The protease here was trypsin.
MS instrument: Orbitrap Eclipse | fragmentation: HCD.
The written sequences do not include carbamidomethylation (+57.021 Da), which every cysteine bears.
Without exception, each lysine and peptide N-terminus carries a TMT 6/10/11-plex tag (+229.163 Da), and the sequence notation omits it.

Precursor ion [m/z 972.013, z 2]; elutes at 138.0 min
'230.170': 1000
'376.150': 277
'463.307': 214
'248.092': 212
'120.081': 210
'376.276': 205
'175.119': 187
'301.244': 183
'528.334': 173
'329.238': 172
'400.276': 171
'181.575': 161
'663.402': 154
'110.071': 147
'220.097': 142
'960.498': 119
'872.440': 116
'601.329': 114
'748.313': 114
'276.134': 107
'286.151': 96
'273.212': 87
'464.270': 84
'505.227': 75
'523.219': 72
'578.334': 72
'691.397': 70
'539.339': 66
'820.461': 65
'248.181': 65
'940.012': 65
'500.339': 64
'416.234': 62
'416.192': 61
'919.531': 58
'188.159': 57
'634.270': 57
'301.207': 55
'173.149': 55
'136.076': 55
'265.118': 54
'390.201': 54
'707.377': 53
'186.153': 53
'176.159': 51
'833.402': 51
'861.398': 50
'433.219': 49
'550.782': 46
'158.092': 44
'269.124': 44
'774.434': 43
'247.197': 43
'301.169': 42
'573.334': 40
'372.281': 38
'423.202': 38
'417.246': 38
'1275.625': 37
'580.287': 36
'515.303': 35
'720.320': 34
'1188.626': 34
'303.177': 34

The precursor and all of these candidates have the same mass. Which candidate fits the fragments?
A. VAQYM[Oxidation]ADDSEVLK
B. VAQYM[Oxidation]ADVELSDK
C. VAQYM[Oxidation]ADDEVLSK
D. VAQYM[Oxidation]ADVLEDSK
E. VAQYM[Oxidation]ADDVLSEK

The answer is D.

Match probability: 0.99
Peaks accounted for:
mz,ion
376.276,y1
463.307,y2
578.334,y3
707.377,y4
820.461,y5
919.531,y6
329.238,b1
400.276,b2
528.334,b3
691.397,b4
1188.626,y9-CH4SO
774.434,b5-CH4SO
960.498,b7-CH4SO
301.244,a1
372.281,a2
500.339,a3
663.402,a4
940.012,precursor-CH4SO^2
136.076,imm Y
230.170,intact tag